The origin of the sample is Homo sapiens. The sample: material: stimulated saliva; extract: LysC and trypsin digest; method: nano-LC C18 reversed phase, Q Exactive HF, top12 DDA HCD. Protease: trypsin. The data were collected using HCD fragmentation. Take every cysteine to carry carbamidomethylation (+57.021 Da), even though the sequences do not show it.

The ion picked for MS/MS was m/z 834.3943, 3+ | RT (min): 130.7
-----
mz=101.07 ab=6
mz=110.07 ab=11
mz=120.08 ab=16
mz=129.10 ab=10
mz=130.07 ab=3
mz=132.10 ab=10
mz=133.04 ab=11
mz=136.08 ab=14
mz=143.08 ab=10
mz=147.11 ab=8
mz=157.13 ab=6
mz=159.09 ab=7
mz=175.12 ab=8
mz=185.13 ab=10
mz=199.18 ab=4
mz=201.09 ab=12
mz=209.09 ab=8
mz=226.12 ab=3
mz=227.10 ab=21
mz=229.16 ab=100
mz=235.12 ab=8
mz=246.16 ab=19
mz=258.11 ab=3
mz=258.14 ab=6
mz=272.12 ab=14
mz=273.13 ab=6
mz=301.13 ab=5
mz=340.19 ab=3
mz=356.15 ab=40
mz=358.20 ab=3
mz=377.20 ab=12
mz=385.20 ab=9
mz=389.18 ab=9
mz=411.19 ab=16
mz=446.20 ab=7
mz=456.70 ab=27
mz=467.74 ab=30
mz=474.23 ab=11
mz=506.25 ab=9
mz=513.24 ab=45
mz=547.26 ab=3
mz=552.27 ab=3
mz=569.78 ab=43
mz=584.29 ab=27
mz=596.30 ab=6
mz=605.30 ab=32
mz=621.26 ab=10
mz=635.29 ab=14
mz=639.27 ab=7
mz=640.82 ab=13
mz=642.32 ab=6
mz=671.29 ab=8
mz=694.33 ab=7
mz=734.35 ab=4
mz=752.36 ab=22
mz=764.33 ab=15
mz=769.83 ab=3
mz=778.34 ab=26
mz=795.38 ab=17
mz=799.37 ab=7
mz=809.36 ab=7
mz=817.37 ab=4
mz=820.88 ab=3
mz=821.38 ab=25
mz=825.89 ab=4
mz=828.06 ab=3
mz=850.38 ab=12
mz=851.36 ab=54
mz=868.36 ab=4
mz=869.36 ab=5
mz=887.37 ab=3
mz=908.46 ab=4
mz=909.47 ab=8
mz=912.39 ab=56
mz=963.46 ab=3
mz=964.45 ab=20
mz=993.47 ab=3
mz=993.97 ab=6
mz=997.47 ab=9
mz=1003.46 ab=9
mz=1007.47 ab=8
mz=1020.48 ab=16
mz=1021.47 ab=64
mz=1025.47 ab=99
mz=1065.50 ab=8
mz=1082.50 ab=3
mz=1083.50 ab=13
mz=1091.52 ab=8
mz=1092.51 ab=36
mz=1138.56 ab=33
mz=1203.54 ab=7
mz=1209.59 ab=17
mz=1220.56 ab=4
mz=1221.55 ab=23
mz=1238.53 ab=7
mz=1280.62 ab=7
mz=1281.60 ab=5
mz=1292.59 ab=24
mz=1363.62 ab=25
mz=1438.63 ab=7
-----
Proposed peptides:
  HPDSTTLCLIAAEAGLSEEETQ(+0.98)K (99%)
Molecular formula: C104H169N27O42S
Theoretical neutral mass: 2500.1639 Da
Mass error: -1.1 ppm
Bond coverage: 17 of 22
Protein match: Homeodomain-only protein (HOPX, Q9BPY8)
Position in protein: 27-49
Taxon: Homo sapiens
Precursor neutral mass: 2500.161 Da
Annotation: [(110.07, "imm. H"), (129.10, "y1-H2O"), (133.04, "imm. C(cam)"), (143.08, "internal AA"), (147.11, "y1"), (157.13, "internal IA-CO"), (185.13, "internal IA"), (201.09, "internal AE"), (235.12, "b2"), (258.11, "internal EAG"), (258.14, "y2-H2O"), (272.12, "internal AAE"), (377.20, "y3"), (456.70, "b8++"), (506.25, "y4"), (513.24, "b9++"), (569.78, "b10++"), (596.30, "b11-H2O++"), (605.30, "b11++"), (621.26, "b6-H2O"), (635.29, "y5"), (639.27, "b6"), (640.82, "b12++"), (734.35, "b7-H2O"), (752.36, "b7"), (764.33, "y6"), (851.36, "y7"), (912.39, "b8"), (964.45, "y8"), (997.47, "a9"), (1003.46, "y9-H2O"), (1007.47, "b9-H2O"), (1021.47, "y9"), (1025.47, "b9"), (1092.51, "y10"), (1138.56, "b10"), (1203.54, "y11-H2O"), (1209.59, "b11"), (1221.55, "y11"), (1280.62, "b12"), (1292.59, "y12"), (1363.62, "y13")]